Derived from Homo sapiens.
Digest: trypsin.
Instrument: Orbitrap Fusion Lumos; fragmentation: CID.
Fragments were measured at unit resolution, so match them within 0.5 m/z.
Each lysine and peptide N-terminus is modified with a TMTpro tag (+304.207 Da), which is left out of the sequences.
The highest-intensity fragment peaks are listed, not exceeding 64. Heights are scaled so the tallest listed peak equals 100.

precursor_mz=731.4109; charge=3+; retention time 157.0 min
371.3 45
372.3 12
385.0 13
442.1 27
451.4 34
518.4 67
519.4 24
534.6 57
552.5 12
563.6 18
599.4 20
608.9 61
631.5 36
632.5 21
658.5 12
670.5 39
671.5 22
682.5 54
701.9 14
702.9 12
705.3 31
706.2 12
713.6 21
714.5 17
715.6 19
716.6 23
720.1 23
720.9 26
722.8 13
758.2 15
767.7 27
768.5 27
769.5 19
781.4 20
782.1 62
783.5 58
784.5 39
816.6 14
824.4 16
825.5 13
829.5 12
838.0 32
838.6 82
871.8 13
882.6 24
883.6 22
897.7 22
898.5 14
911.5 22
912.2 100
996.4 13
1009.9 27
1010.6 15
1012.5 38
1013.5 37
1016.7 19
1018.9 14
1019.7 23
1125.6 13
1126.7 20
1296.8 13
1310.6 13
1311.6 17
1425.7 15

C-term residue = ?
Arginine (R).

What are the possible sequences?
FFALVNALDEHLFPVR (0.99)

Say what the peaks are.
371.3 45 y3
372.3 12 y3 13C
385.0 13 y6(2+)
442.1 27 n/a
451.4 34 n/a
518.4 67 y4
519.4 24 y4 13C
534.6 57 n/a
552.5 12 n/a
563.6 18 y9(2+)
599.4 20 n/a
608.9 61 n/a
631.5 36 y5
632.5 21 n/a
658.5 12 n/a
670.5 39 b3
671.5 22 b3 13C
682.5 54 n/a
701.9 14 n/a
702.9 12 n/a
705.3 31 y12(2+)
706.2 12 n/a
713.6 21 n/a
714.5 17 n/a
715.6 19 n/a
716.6 23 n/a
720.1 23 n/a
720.9 26 n/a
722.8 13 n/a
758.2 15 n/a
767.7 27 n/a
768.5 27 y6
769.5 19 n/a
781.4 20 b11(2+)
782.1 62 n/a
783.5 58 b4
784.5 39 n/a
816.6 14 n/a
824.4 16 n/a
825.5 13 n/a
829.5 12 n/a
838.0 32 b12(2+)
838.6 82 n/a
871.8 13 n/a
882.6 24 b5
883.6 22 n/a
897.7 22 y7
898.5 14 y7 13C
911.5 22 b13(2+)
912.2 100 n/a
996.4 13 n/a
1009.9 27 b15(2+)
1010.6 15 n/a
1012.5 38 y8
1013.5 37 n/a
1016.7 19 n/a
1018.9 14 n/a
1019.7 23 n/a
1125.6 13 y9
1126.7 20 n/a
1296.8 13 n/a
1310.6 13 y11
1311.6 17 n/a
1425.7 15 n/a